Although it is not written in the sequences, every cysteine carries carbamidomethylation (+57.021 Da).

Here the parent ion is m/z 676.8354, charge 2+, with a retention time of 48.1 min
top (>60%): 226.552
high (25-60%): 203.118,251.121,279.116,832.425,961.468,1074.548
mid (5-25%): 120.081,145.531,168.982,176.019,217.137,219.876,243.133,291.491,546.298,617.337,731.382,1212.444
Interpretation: FMIETNAGNTVR
Confidence in the match: 0.99
Chemical formula: C57H93N17O19S
Calculated mass: 1351.6554 Da
Error: +0.6 ppm
Cleavages seen: 6 of 11
Precursor neutral mass: 1351.656 Da
Stretches of unproven order: F1-M2, G8-R12
Assignments: 961.47 [y9+]; 251.12 [a2+]; 1074.55 [y10+]; 832.43 [y8+]; 279.12 [b2+]; 731.38 [y7+]; 120.08 [imm(F)]; 546.30 [y5+]; 617.34 [y6+]; 243.13 [internal IE]

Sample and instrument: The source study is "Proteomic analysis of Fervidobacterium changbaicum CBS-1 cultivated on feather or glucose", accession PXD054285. The specimen is from Fervidobacterium changbaicum. The enzyme used for digestion was trypsin. Spectrometer: Orbitrap Exploris 480.